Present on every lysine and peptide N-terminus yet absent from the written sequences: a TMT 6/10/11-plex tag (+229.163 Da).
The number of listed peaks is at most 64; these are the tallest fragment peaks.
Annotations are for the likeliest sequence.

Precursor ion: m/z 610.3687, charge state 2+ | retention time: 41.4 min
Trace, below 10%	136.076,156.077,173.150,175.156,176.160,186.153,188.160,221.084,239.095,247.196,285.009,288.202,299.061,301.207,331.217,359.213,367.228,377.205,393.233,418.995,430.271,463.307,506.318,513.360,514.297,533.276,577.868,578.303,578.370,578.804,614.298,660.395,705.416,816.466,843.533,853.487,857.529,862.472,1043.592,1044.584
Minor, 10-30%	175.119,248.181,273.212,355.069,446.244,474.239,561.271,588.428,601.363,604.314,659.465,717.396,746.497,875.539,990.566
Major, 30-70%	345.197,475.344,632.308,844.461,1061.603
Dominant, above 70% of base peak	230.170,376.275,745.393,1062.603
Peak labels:
230.170  tag ion
345.197  b1
376.275  y1
446.244  a2
474.239  b2
475.344  y2
533.276  a3
561.271  b3
588.428  y3
601.363  prec-H2O++
604.314  a4
614.298  b4-H2O
632.308  b4
659.465  y4
717.396  a5
745.393  b5
746.497  y5
816.466  a6
844.461  b6
857.529  y6-H2O
875.539  y6
Sequences that fit:
* DESALVK (99%)
Modifications: only the fixed ones
Theoretical neutral mass: 1218.7225 Da
Precursor mass error: +0.2 ppm
Cleavages seen: 6 of 6
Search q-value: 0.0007
Observed mass: 1218.723 Da
Order not shown by the fragments: none

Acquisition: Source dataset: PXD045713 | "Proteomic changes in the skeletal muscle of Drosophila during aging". organism=Drosophila melanogaster. Recorded for this sample: run type: fraction series; strain: w1118; material: thorax (skeletal muscle), male; mixed conditions: age 1 week and 8 weeks; fraction: 7. Digestion was done with trypsin. These are HCD spectra acquired on Orbitrap Fusion.